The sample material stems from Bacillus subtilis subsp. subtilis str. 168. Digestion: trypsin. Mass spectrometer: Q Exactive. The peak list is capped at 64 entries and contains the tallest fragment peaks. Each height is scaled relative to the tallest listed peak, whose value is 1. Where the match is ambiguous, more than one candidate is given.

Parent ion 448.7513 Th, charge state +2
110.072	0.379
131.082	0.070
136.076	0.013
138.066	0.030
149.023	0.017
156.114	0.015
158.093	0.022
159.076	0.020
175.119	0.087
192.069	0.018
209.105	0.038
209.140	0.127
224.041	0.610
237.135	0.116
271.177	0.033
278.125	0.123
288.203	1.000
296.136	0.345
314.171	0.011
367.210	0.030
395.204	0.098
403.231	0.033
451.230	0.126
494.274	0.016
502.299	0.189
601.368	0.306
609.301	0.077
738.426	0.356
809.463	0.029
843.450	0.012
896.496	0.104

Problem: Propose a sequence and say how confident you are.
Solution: SAHVVDLR 99%

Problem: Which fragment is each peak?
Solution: 110.072 is immonium H, 131.082 is a2, 158.093 is y1-NH3, 159.076 is b2, 175.119 is y1, 209.105 is int. AH, 209.140 is int. HV-CO, 237.135 is int. HV, 271.177 is y2-NH3, 278.125 is b3-H2O, 288.203 is y2, 296.136 is b3, 314.171 is int. VVD, 367.210 is a4, 395.204 is b4, 403.231 is y3, 451.230 is int. HVVD, 494.274 is b5, 502.299 is y4, 601.368 is y5, 609.301 is b6, 738.426 is y6, 809.463 is y7, 896.496 is parent

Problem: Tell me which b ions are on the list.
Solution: b2, b3, b4, b5 and b6.

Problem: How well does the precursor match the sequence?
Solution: The deviation from the calculated m/z of 448.7511 is +0.5 ppm.

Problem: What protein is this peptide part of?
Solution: 2-oxoisovalerate dehydrogenase subunit beta (bfmBAB, P37941), residues 230 to 237.

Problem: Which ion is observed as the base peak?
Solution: The ion y2 accounts for m/z 288.203: the last 2 residues (LR), charge 1+.